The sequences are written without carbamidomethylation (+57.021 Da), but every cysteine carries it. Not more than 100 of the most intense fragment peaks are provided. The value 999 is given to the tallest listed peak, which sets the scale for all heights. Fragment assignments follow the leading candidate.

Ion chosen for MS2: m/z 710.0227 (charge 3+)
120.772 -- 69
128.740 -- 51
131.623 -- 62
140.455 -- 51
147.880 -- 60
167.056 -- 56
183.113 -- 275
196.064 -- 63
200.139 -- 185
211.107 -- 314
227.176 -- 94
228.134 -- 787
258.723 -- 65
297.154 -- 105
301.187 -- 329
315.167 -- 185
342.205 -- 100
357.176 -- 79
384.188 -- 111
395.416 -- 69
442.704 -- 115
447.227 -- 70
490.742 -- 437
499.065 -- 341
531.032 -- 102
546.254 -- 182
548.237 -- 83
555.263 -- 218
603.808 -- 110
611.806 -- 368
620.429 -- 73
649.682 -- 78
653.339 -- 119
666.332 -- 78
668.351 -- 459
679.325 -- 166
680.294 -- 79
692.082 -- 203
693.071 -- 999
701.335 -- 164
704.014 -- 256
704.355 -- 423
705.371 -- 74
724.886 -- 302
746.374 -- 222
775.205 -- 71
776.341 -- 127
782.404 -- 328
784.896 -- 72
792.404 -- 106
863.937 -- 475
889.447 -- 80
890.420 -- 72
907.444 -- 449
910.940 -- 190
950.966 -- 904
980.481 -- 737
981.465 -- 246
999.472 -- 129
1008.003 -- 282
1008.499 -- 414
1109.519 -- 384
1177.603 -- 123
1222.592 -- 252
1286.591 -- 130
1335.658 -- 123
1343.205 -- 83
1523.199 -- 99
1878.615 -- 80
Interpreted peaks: 301.187 y3 +PGK, 980.481 y9, 490.742 y9(2+), 1109.519 y10 +E, 555.263 y10(2+), 1222.592 y11 +I, 611.806 y11(2+), 668.351 y12(2+) +L, 724.886 y13(2+) +L, 782.404 y14(2+) +D, 863.937 y15(2+) +Y, 907.444 y16(2+) +S, 950.966 y17(2+) +S, 1008.003 y18(2+) +N, 228.134 b2 +LN, 315.167 b3 +S, 680.294 b6 +SYD, 546.254 y10-18(2+), 999.472 y18-17(2+), 211.107 b2-17, 297.154 b3-18, 384.188 b4-18, 548.237 b5-17, 776.341 b7-17, 200.139 a2, 704.014 p-18(3+), 704.355 p-17(3+), 227.176 internal-LL, 1008.499 y18(2+) iso1
Candidates:
#1 LNSSYDLLIEPQSHETPGK: 0.99
Modified residues: none
Mass error: -1.0 ppm
From protein: Pre-mRNA-splicing factor ATP-dependent RNA helicase-like protein cdc28 (cdc28, Q10752)
Location: 93-111

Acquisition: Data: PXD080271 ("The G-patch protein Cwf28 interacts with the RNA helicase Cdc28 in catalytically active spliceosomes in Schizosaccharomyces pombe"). Sample: Schizosaccharomyces pombe. Conditions of this sample: strain: h- cwf28-TAP::KanMX4; genotype: Cwf28 C-terminally TAP-tagged; material: tandem affinity purification eluate from cells; treatment: bait: Cwf28-TAP; medium: YE + 5S, 32 °C; extract: tandem affinity purification, tryptic digest. The digest was prepared with trypsin. The peptide ions were fragmented by HCD; the mass spectrometer was LTQ Orbitrap Elite.